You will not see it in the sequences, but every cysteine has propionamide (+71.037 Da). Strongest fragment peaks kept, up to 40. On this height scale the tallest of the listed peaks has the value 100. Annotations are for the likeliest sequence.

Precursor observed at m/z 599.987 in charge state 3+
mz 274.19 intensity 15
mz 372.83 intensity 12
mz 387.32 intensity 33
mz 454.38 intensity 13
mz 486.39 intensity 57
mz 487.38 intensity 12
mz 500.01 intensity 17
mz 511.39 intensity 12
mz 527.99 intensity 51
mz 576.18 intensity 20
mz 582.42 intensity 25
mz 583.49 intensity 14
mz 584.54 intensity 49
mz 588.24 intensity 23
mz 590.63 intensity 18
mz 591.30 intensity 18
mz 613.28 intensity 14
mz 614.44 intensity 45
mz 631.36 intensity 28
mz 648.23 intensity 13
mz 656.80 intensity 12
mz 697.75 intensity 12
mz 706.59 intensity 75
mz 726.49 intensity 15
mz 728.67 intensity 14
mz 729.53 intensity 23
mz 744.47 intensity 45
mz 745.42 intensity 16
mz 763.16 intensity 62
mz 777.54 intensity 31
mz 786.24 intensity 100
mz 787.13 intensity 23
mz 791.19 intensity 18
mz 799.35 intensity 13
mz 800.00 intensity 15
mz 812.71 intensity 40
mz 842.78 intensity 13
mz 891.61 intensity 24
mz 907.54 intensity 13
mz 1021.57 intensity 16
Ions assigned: 274.19 = y2 | 372.83 = b9++ | 387.32 = y3 | 454.38 = b10++ | 486.39 = y4 | 487.38 = y4 isotope | 511.39 = b11++ | 527.99 = y8++ | 584.54 = y9++ | 614.44 = y5 | 631.36 = b8 | 656.80 = b13++ | 706.59 = b14++ | 744.47 = b9 | 745.42 = b9 isotope | 763.16 = b15++ | 777.54 = y6 | 799.35 = y15++ | 812.71 = b16++ | 891.61 = y7 | 907.54 = b10 | 1021.57 = b11
Best hit: ISGSSAGALYNYQVLVR
Probability: 99%
Could also be: none found
Calculated monoisotopic mass: 1796.9421 Da | Explained intensity: 63% | Bond coverage: 10 of 16 | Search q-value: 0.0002 | Neutral mass: 1796.939 Da

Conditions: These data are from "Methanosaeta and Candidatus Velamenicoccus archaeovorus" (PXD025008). Sample conditions: run type: fraction series; organism: Methanosaeta and Candidatus Velamenicoccus archaeovorus (enrichment culture); material: cells; medium: methanogenic medium with limonene as carbon source; extract: 10 000 S pellet (10kS cells); fraction: gel slice 04. The protein sample was treated with trypsin for digestion. For these measurements the instrument was LTQ Orbitrap Velos and fragmentation was done by CID. Fragment m/z values are accurate only to about 0.5.